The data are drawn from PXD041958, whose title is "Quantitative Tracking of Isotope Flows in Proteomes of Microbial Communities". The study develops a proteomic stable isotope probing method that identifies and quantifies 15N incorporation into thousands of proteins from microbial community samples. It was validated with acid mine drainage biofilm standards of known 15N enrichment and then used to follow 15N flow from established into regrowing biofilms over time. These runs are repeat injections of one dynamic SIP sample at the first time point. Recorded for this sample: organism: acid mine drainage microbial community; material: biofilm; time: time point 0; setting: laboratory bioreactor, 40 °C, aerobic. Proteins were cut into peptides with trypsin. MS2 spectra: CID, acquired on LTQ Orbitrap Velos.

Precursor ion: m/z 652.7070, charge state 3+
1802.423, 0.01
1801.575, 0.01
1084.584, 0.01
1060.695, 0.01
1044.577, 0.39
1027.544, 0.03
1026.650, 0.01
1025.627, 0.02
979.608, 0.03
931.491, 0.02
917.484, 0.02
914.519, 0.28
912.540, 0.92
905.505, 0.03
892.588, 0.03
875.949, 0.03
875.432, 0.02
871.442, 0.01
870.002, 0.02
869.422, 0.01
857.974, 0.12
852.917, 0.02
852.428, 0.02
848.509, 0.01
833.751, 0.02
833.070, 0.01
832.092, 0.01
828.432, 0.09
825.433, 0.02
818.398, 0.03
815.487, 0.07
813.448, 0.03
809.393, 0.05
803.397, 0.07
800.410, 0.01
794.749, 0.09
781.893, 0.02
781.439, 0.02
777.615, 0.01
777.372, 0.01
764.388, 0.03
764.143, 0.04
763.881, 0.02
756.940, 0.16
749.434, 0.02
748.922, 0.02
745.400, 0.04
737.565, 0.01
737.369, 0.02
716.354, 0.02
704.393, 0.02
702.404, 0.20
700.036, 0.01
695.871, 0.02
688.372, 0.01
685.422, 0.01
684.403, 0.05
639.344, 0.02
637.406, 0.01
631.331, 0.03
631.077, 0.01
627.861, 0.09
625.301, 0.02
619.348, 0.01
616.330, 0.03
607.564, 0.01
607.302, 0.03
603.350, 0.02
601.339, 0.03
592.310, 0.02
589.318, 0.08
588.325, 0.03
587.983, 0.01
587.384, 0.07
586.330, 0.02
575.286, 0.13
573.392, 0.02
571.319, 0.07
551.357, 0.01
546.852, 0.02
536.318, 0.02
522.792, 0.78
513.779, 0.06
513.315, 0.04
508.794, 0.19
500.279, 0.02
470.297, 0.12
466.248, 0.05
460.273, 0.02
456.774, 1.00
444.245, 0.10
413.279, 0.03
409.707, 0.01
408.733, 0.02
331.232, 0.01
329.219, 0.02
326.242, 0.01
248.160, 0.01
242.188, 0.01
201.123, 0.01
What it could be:
#1 KISN(+0.98)MKDLLPILEQ(+0.98)IAK: very high, 99%
Bonds covered: 14 of 16 | Neutral mass: 1955.099 Da | Residues whose order the peaks leave open: K6-D7, I15-A16
Explained peaks: 331.23 -> y(3); 460.27 -> y(4); 589.32 -> y(5); 702.40 -> y(6); 815.49 -> y(7); 912.54 -> y(8); 456.77 -> y(8)++; 1025.63 -> y(9); 513.32 -> y(9)++; 756.94 -> y(13)++; 857.97 -> y(15)++; 914.52 -> y(16)++; 242.19 -> b(2); 329.22 -> b(3); 444.25 -> b(4); 575.29 -> b(5); 409.71 -> b(7)++; 931.49 -> b(8); 466.25 -> b(8)++; 1044.58 -> b(9); 522.79 -> b(9)++; 571.32 -> b(10)++; 627.86 -> b(11)++; 684.40 -> b(12)++; 748.92 -> b(13)++; 813.45 -> b(14)++; 905.51 -> b(16)++; 201.12 -> y(2)-NH3; 1027.54 -> b(9)-NH3; 619.35 -> b(11)-NH3++; 470.30 -> internal KDLL